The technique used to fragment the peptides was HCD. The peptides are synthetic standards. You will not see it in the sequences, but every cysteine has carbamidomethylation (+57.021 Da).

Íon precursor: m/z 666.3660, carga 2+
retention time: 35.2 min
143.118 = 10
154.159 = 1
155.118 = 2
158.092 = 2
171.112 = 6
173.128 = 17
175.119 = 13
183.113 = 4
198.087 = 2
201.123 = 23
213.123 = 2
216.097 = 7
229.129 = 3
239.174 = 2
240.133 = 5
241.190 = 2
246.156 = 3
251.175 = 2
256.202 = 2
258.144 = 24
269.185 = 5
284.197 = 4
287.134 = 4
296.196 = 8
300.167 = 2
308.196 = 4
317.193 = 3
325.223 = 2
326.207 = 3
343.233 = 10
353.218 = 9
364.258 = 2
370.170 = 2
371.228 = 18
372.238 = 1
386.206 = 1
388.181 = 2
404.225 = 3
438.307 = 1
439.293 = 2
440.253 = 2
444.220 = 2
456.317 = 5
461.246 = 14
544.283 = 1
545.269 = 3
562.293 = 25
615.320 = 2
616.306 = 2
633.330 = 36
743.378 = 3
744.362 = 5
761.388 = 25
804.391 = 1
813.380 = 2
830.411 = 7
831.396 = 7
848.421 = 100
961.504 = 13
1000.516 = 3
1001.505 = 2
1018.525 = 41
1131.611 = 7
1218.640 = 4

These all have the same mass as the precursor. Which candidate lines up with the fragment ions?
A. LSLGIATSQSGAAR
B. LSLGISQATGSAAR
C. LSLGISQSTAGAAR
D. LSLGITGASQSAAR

Option B: LSLGISQATGSAAR.

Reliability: 99%
Matched peaks: 143.118 [int(LG-CO)], 158.092 [y1-NH3+], 171.112 [int(LG)], 173.128 [a2+], 175.119 [y1+], 183.113 [b2-H2O+], 198.087 [int(SQ-H2O)], 201.123 [b2+], 216.097 [int(SQ)], 229.129 [y2-NH3+], 240.133 [int(SLG-H2O)], 246.156 [y2+], 258.144 [int(SLG)], 284.197 [int(LGI)], 287.134 [int(SQA)], 296.196 [b3-H2O+], 300.167 [y3-NH3+], 317.193 [y3+], 343.233 [a4+], 353.218 [b4-H2O+], 371.228 [b4+], 386.206 [int(GISQ)], 388.181 [int(SQAT)], 404.225 [y4+], 444.220 [y5-NH3+], 461.246 [y5+], 544.283 [y6-H2O+], 545.269 [y6-NH3+], 562.293 [y6+], 615.320 [y7-H2O+], 616.306 [y7-NH3+], 633.330 [y7+], 743.378 [y8-H2O+], 744.362 [y8-NH3+], 761.388 [y8+], 830.411 [y9-H2O+], 831.396 [y9-NH3+], 848.421 [y9+], 961.504 [y10+], 1000.516 [y11-H2O+], 1001.505 [y11-NH3+], 1018.525 [y11+], 1131.611 [y12+], 1218.640 [y13+]